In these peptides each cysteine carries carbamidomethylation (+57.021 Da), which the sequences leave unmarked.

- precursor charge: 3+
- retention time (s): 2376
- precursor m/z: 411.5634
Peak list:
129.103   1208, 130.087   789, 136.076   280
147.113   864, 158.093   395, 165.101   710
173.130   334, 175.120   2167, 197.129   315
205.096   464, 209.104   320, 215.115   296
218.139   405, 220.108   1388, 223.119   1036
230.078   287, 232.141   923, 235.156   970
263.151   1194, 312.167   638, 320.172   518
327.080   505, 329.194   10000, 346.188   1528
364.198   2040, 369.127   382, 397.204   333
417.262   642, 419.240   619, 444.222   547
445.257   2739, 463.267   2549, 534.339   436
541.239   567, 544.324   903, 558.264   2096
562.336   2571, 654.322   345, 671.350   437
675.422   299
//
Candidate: [+26.0157]-VHTVVINDPGR
Est. probability: 90%
Error: +0.9 ppm
Protein match: Photosystem II CP47 reaction center protein (psbB, P37255)
Protein positions: 8-18
Organism: Chlamydomonas reinhardtii
Neutral mass: 1231.668 Da
Labelled peaks: 175.120 (y1+ +R), 232.141 (y2+ +G), 329.194 (y3+ +P), 165.101 (y3++), 444.222 (y4+ +D), 558.264 (y5+ +N), 671.350 (y6+ +I), 263.151 (b2+ +[+26.0157]-VH), 364.198 (b3+ +T), 463.267 (b4+ +V), 562.336 (b5+ +V), 675.422 (b6+ +I), 158.093 (y1-NH3+), 215.115 (y2-NH3+), 312.167 (y3-NH3+), 541.239 (y5-NH3+), 654.322 (y6-NH3+), 346.188 (b3-H2O+), 445.257 (b4-H2O+), 544.324 (b5-H2O+), 235.156 (a2+), 534.339 (a5+), 230.078 (internal-ND)

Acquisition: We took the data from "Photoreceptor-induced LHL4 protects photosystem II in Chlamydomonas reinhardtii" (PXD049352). The material is from Chlamydomonas reinhardtii. The digesting enzyme was trypsin. The data come from Orbitrap Exploris 480.